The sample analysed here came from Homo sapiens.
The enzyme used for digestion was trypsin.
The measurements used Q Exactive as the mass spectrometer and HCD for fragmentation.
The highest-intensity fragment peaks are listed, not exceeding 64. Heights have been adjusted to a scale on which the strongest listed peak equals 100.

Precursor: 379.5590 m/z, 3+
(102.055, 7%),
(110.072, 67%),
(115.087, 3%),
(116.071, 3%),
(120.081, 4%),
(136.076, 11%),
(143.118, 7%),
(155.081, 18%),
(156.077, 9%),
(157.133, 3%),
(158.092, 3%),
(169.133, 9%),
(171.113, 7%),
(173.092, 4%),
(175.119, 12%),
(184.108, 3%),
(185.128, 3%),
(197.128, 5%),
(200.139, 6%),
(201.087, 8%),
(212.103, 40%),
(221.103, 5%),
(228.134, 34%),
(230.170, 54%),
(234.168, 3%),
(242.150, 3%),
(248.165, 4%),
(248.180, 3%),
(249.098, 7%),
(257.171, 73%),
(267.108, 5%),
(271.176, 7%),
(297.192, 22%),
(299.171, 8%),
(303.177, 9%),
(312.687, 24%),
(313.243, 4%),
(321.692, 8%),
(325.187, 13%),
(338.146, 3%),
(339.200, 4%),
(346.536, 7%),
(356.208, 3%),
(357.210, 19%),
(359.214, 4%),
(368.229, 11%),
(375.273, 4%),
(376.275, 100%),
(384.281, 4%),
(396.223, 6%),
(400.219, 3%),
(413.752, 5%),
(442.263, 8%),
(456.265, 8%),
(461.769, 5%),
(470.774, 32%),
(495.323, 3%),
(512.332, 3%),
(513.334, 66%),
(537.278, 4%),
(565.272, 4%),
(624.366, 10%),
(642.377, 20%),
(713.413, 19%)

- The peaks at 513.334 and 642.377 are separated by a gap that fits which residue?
  The step is 129.043; glutamate (E) has residue mass 129.043 and matches it.

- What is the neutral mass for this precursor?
  Computed: 1135.655 Da. Method: (m/z − 1.00728) × 3.

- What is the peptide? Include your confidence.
  * VPGGLAEHK[TMT6plex] (confident)

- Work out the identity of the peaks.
  376.28: y1, 257.17: y2²⁺, 110.07: imm. H, 513.33: y2, 230.17: tag ion, 212.10: int(PGG), 228.13: int(GGL), 470.77: y7²⁺, 312.69: y3-H2O²⁺, 642.38: y3, 713.41: y4, 357.21: y4²⁺, 155.08: int(PG), 325.19: int(PGGL), 624.37: y3-H2O, 169.13: a2, 201.09: int(AE), 299.17: int(GGLA), 321.69: y3²⁺, 442.26: y6²⁺, 249.10: int(EH-H2O), 346.54: y8³⁺, 143.12: int(GL-CO), 171.11: int(GL), 102.06: imm. E, 396.22: int(PGGLA), 267.11: int(EH), 413.75: y5²⁺, 197.13: b2, 461.77: y7-H2O²⁺, 173.09: int(AE-CO), 495.32: y2-H2O, 242.15: int(GLA), 157.13: int(LA-CO), 338.15: int(AEH), 185.13: int(LA)